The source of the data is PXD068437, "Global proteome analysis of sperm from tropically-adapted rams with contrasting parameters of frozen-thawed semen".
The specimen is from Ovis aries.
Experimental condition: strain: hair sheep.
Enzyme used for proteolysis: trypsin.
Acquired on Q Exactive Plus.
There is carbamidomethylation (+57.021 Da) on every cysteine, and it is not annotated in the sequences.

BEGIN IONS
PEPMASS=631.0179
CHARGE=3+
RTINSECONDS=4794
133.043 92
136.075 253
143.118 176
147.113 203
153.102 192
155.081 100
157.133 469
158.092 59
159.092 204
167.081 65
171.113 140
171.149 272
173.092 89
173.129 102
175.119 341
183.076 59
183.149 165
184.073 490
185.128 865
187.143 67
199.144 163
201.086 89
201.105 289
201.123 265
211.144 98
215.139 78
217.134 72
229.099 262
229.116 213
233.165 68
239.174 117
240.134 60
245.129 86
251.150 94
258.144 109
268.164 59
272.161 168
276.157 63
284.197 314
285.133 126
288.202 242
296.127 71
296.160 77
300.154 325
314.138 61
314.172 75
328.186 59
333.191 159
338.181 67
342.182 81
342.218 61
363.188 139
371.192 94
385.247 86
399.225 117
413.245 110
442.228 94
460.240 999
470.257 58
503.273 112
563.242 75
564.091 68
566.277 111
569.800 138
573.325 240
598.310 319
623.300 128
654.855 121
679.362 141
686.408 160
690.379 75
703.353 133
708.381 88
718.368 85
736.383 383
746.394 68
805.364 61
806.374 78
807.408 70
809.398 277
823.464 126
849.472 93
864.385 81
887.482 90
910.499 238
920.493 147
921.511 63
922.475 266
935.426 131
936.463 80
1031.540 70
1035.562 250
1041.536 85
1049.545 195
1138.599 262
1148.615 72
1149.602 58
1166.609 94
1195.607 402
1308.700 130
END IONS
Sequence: LAVVEALGPMSHLLPSEK
Conf.: 99%
PTMs: none; Formula: C85H143N21O25S; Error: +1.8 ppm; Bond coverage: 15 of 17
Peaks accounted for:
147.113  y1
157.133  a2
173.092  y3-18^2
185.128  b2
258.144  y2-18
268.164  int. LGP
276.157  y2
284.197  b3
296.160  int. EAL-18
300.154  int. VEA
314.172  int. EAL
328.186  int. VVE
338.181  int. SHL
363.188  y3
371.192  int. EALG
399.225  int. AVVE
442.228  y4-18
460.240  y4
566.277  int. PMSHL
569.800  y10^2
573.325  y5
598.310  y11^2
654.855  y12^2
679.362  int. PMSHLL
686.408  y6
690.379  y13^2
823.464  y7
910.499  y8
1041.536  y9
1138.599  y10
1195.607  y11
1308.700  y12